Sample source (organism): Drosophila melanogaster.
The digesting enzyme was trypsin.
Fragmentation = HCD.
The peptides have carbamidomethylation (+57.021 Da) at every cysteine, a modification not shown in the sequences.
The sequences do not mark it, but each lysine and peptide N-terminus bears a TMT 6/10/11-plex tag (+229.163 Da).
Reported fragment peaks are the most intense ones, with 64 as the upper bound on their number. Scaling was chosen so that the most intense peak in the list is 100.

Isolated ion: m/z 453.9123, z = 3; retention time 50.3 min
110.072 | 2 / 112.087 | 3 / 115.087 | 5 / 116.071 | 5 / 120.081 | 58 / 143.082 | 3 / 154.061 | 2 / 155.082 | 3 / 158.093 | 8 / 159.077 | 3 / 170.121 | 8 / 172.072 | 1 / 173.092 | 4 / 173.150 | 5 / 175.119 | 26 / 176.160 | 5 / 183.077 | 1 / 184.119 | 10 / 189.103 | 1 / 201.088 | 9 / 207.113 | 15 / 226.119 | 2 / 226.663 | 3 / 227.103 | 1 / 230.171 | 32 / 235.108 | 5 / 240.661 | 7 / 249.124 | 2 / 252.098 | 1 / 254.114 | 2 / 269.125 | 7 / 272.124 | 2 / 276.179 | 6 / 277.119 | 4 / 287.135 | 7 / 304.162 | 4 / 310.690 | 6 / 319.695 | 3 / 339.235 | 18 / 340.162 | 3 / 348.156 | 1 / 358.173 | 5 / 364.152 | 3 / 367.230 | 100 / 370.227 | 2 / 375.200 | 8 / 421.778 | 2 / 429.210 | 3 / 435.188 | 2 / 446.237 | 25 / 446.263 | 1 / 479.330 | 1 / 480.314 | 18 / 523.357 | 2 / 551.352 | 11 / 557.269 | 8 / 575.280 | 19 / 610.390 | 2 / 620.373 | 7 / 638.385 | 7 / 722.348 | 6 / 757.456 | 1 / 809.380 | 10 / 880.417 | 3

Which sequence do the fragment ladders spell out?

The 3+ precursor ion, m/z 453.9123, has neutral mass 1358.715 Da.

Reading the y ions from the C-terminus, with water plus a proton (19.018) as the start:
y1 175.119: +156.101 = R
y2 304.162: +129.043 = E
y3 375.200: +71.038 = A
y4 446.237: +71.037 = A
y5 575.280: +129.043 = E
y6 722.348: +147.068 = F
y7 809.380: +87.032 = S
y8 880.417: +71.037 = A
Whole peptide (MH+) minus the last y ion: 479.31 = tentatively H + L/I, after taking off the terminal +229.16, order unknown

Beginning at a proton (1.007), read the b ions from the N-terminus:
b1 367.230: +366.223 = H with the terminal +229.16
b2 480.314: +113.084 = L/I
b3 551.352: +71.038 = A
b4 638.385: +87.033 = S

Peptide: HIASFEAAER | calculated mass: 1358.715 Da. Note that the steps do not separate L from I.

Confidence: high
Fragment ions: 367.230 is b1 | 120.081 is imm F | 230.171 is intact tag | 175.119 is y1 | 446.237 is y4 | 575.280 is y5 | 339.235 is a1 | 480.314 is b2 | 207.113 is int SF-CO | 551.352 is b3 | 184.119 is b1 2+ | 809.380 is y7 | 201.088 is int EA | 158.093 is y1-NH3 | 557.269 is y5-H2O | 375.200 is y3 | 620.373 is b4-H2O | 287.135 is y2-NH3 | 638.385 is b4 | 240.661 is b2 2+ | 722.348 is y6 | 276.179 is b3 2+ | 310.690 is b4-H2O 2+ | 358.173 is y3-NH3 | 235.108 is int SF | 115.087 is int AA-CO | 173.092 is int EA-CO | 304.162 is y2 | 277.119 is int FE | 364.152 is int SFE | 143.082 is int AA | 880.417 is y8 | 159.077 is int AS | 429.210 is y4-NH3 | 319.695 is b4 2+ | 112.087 is imm R-NH3 | 272.124 is int EAA | 249.124 is int FE-CO | 610.390 is a4 | 523.357 is a3 | 110.072 is imm H | 254.114 is int EAA-H2O | 435.188 is int ASFE | 348.156 is int FEA | 183.077 is int EA-H2O